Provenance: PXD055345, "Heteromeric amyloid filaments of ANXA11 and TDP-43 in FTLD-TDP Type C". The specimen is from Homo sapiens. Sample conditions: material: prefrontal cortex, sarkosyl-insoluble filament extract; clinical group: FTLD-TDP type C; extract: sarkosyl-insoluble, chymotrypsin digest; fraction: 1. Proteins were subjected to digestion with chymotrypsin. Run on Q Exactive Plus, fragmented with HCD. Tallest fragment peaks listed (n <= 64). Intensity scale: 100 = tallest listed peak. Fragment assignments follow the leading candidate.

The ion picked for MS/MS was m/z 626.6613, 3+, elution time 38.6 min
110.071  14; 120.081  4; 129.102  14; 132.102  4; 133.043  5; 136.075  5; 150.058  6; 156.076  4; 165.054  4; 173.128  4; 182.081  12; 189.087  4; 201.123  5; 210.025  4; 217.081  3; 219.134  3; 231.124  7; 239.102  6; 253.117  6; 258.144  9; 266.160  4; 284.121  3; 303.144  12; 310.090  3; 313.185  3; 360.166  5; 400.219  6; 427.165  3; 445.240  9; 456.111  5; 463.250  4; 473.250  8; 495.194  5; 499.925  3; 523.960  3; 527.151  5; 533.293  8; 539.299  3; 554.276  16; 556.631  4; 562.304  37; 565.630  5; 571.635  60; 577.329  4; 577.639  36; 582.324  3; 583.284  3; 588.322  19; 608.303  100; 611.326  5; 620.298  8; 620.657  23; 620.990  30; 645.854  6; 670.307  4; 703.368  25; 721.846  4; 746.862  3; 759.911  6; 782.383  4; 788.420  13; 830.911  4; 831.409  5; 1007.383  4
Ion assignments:
- 303.144: y2
- 360.166: y3
- 473.250: y4
- 588.322: y16^3+
- 577.329: b11^2+
- 645.854: b12^2+
- 703.368: b13^2+
- 759.911: b14^2+
- 788.420: b15^2+
- 156.076: b3-H2O^2+
- 620.657: precursor-H2O^3+
- 620.990: precursor-NH3^3+
- 110.071: immonium H
- 120.081: immonium F
Candidate sequences:
* DGRGPSRVISKHDLGHF (probable)
PTMs: none; Molecular formula: C81H128N28O24; Error: -1.9 ppm; From protein: Flavin reductase (NADPH) (BLVRB, P30043); Position in protein: 168-184; Protein's organism: Homo sapiens